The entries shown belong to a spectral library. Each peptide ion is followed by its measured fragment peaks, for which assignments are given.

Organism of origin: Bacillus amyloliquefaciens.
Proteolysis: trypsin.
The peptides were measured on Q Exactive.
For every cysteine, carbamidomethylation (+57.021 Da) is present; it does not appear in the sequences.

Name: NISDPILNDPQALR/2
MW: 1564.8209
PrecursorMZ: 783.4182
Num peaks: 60
136.076 16
141.102 53
155.118 109
175.120 81 y1
183.113 126
183.149 158 internal PI-CO
200.140 988 a2
211.108 47 b2-NH3
211.144 85 internal PI
226.119 12 internal PQ
228.134 308 b2
256.129 11
263.139 38
274.103 41
280.130 14
288.204 97 y2
297.155 34 b3-H2O
298.140 28 b3-NH3
300.120 48 internal SDP
315.167 40 b3
324.228 34 internal PIL
326.134 48
326.169 20 internal DPI
359.193 13
385.206 24
395.156 12
396.143 13
412.184 33 b4-H2O
413.210 11
430.192 41 b4
438.272 17 internal PILN
510.219 11 b5-NH3
526.288 13
527.240 11
553.301 50 internal PILND
554.296 11
566.344 11
567.325 38 y5-NH3
568.824 69 y10++
569.329 76 y10++ 13C
584.352 999 y5
640.324 15 b6
645.269 14
668.373 138
699.380 93 y6
739.415 59
810.448 72
813.421 214 y7
923.528 41
926.505 307 y8
966.511 40
1039.594 95 y9
1052.565 31
1119.597 12
1136.646 671 y10
1181.609 32
1251.671 104 y11
1253.658 13
1321.664 11 y12-NH3
1338.702 270 y12
Confidence: 0.99

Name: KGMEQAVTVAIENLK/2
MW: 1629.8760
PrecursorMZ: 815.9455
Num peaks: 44
120.080 195
122.818 135
129.102 888 y1-H2O
130.086 298 y1-NH3
136.076 287
147.059 185
147.113 527 y1
165.890 146
186.124 274 b2
195.113 163
204.135 141
244.093 247 internal EN
246.127 228
260.197 204 y2
274.122 224
278.114 634
320.076 145
374.238 630 y3
377.181 802
446.206 214 b4
486.262 146 y4-NH3
503.281 325 y4
508.263 332 b10++
607.915 172
616.360 185 y5
622.357 148
687.401 289 y6
716.150 136
744.374 316 b7
786.471 181 y7
807.441 192 precursor-NH3++
845.409 274 b8
871.351 134
887.514 330 y8
944.480 600 b9
975.529 141
986.581 605 y9
1015.522 999 b10
1124.845 173
1128.602 230 b11
1168.618 160
1257.639 206 b12
1300.202 157
1371.686 234 b13
Confidence: 0.99

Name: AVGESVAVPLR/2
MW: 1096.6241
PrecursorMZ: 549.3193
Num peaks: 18
120.081 653
121.239 84
143.118 999 a2
164.245 88
171.112 372 b2
175.118 100 y1
185.295 92
187.071 157 internal GE
239.099 85
260.610 80
329.183 97
368.231 171 y3-NH3
384.051 106
385.256 482 y3
555.364 871 y5
654.430 116 y6
741.459 489 y7
927.523 882 y9
Confidence: 0.99

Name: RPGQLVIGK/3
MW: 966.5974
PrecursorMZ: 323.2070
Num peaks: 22
129.103 659 y1-H2O
130.087 234 y1-NH3
131.207 198
147.113 372 y1
174.960 187
175.119 297
200.140 290
204.134 999 y2
254.161 299 b2
257.716 189
267.611 165
311.183 164 b3
317.219 719 y3
411.246 254 a4
419.238 365
439.241 803 b4
507.307 245
524.330 366 a5
531.325 723
552.323 260 b5
625.951 166
951.175 195
Confidence: 0.99

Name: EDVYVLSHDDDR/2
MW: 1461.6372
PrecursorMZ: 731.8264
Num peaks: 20
105.271 101
110.072 120 Imm-H
134.868 103
136.076 204 Imm-Y
165.870 109
175.118 469 y1
227.066 117 b2-H2O
241.291 90
244.165 136
245.077 693 b2
290.146 505 y2
344.145 515 b3
405.173 132 y3
507.206 166 b4
657.252 135 y5
724.081 120
744.287 999 y6
857.367 648 y7
956.436 619 y8
1120.508 180
Confidence: 0.99